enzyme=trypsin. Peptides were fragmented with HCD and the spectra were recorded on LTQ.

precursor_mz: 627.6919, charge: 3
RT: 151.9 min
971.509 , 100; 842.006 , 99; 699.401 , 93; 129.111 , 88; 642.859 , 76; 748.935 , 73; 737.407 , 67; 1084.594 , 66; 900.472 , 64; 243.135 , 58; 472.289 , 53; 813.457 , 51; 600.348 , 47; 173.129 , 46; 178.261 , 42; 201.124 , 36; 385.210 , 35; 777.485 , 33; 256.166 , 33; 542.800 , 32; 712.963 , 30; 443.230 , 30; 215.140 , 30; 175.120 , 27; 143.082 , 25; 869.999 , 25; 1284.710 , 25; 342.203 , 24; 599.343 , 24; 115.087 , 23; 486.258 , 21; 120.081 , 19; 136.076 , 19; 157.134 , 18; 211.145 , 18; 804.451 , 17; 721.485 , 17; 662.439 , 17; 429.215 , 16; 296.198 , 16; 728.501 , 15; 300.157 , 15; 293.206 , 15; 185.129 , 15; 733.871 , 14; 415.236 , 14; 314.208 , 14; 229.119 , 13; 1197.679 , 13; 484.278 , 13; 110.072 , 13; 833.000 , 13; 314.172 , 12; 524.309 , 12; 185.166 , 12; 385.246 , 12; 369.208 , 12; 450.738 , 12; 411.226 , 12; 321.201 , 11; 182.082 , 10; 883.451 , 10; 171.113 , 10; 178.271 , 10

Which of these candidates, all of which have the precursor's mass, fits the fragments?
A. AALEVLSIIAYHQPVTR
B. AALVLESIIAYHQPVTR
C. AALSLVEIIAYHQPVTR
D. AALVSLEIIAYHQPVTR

Option A, AALEVLSIIAYHQPVTR. Ion types: b and y; matched: 23 for A, 19 for B, 17 for C and 17 for D.

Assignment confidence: very strong, 99%
Ion assignments:
175.12	y1 +R
472.29	y4 +PVT
600.35	y5 +Q
737.41	y6 +H
369.21	y6^2+
900.47	y7 +Y
450.74	y7^2+
971.51	y8 +A
486.26	y8^2+
1084.59	y9 +I
542.80	y9^2+
1197.68	y10 +I
599.34	y10^2+
1284.71	y11 +S
642.86	y11^2+
699.40	y12^2+ +L
748.94	y13^2+ +V
813.46	y14^2+ +E
870.00	y15^2+ +L
143.08	b2 +AA
256.17	b3 +L
385.21	b4 +E
484.28	b5 +V
883.45	y7-17
804.45	y14-18^2+
115.09	a2
157.13	int. AL-28
173.13	int. LS-28
185.13	int. AL
201.12	int. LS
215.14	int. LE-28
229.12	int. EV
243.14	int. LE
296.20	int. LSI-18
314.17	int. ALE
314.21	int. LSI
342.20	int. LEV
385.25	int. SIIA
110.07	imm H
136.08	imm Y